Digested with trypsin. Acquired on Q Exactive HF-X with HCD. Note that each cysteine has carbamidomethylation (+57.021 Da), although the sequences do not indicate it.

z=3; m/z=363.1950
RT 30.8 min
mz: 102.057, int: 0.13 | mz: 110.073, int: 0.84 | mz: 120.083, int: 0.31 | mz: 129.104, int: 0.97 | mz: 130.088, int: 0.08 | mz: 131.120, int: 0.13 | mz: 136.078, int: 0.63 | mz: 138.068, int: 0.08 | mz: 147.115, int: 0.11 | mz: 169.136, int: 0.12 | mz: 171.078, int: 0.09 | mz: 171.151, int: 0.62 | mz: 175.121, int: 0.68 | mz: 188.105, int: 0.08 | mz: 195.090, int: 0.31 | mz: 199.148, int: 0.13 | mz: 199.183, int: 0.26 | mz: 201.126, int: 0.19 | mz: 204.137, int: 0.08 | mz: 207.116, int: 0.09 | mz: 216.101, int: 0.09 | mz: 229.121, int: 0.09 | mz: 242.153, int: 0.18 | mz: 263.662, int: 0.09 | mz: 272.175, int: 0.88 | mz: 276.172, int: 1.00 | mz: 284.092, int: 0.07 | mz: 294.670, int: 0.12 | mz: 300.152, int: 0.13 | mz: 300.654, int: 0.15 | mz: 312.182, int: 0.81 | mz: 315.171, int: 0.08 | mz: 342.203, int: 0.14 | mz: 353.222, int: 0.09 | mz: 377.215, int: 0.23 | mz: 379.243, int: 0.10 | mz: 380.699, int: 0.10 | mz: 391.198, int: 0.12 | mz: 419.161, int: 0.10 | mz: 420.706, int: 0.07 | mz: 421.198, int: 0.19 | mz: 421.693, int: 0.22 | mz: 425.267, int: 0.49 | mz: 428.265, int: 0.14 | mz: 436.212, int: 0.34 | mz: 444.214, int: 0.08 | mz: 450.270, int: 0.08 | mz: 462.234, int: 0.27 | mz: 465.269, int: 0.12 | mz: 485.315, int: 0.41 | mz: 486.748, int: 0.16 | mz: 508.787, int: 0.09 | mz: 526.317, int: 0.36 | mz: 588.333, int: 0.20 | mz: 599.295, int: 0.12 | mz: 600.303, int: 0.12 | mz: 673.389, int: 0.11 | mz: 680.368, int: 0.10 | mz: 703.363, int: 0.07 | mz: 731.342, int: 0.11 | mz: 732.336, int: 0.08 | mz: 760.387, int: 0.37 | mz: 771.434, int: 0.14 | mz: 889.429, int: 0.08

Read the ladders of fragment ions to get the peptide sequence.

The precursor is at m/z 363.1950, its charge is 3+, and its neutral mass is 1086.563 Da.

The y series goes from the C-terminus, and its starting value is water plus a proton (19.018):
y1 175.121: +156.103 = R
y2 312.182: +137.061 = H
y3 425.267: +113.085 = L/I
y4 588.333: +163.066 = Y
y5 703.363: +115.030 = D
y6 760.387: +57.024 = G
y7 889.429: +129.042 = E
Last y ion to MH+: 198.14 = possibly V + V

Sequence with mass gaps: {198.14}EGDYLHR. Mass does not tell L from I, so L stands for either.

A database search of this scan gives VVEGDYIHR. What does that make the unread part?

198.14 = VV (calculated 198.137)
Peptide mass: 1086.546 Da (calculated).

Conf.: 99%
Annotation: {"H immonium": 110.073, "y2": 312.182, "y1": 175.121, "Y immonium": 136.078, "a2": 171.151, "y3": 425.267, "y6": 760.387, "y7-H2O++": 436.212, "y4": 588.333, "E immonium": 102.057, "b2": 199.148, "y4++": 294.670, "y6++": 380.699, "y7": 889.429, "y5": 703.363}